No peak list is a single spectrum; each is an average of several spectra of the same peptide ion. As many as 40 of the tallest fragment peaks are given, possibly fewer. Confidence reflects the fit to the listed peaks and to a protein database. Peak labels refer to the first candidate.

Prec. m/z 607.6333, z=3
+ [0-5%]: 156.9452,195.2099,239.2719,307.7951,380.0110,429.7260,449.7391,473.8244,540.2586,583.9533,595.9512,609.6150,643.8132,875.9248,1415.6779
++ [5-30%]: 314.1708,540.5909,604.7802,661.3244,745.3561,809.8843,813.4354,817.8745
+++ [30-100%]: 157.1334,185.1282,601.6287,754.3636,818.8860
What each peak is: 157.1334 (a2), 185.1282 (b2), 314.1708 (b3), 583.9533 (y13 3+), 601.6287 (prec-H2O 3+), 604.7802 (y9 2+), 661.3244 (y10 2+), 745.3561 (y11-H2O 2+), 754.3636 (y11 2+), 809.8843 (y12-H2O 2+), 818.8860 (y12 2+)
Candidate: ALEWLADIWWDDK[Oxidation]K[Oxidation]
Confidence: fairly confident
Formula: C86H121N19O25 | Intensity explained: 85%

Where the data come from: Fragmentation type: HCD.